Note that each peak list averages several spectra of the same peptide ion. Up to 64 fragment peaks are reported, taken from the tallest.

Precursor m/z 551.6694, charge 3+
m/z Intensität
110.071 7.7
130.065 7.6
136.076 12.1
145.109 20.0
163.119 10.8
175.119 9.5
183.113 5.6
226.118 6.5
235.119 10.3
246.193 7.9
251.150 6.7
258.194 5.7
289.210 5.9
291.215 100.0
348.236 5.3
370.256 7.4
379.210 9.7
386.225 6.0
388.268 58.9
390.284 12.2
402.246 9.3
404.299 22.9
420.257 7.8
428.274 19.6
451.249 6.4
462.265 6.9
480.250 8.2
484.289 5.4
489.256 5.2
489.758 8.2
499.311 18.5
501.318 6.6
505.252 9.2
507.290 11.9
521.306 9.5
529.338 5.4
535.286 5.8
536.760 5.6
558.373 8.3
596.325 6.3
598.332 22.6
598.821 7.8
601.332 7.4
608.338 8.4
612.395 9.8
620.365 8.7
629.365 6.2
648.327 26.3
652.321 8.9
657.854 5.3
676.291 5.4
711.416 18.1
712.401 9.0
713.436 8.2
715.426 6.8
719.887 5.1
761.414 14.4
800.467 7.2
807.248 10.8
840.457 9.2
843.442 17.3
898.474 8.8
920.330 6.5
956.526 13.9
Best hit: [iTRAQ4plex]-ILLNDSLQLAHK[iTRAQ4plex] 0.99
Modified residues: an iTRAQ 4-plex tag on the N-terminus and an iTRAQ 4-plex tag on K12
Molecular formula: C69[13C]6H129N19[15N]2O20
Annotated peaks: y1 (291.215), y2 (428.274), y3 (499.311), y4 (612.395), b1 (258.194), b5 (713.436), b6 (800.467), immonium H (110.071), whole tag (145.109)

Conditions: This one is from Plasmodium falciparum. The method of fragmentation was HCD.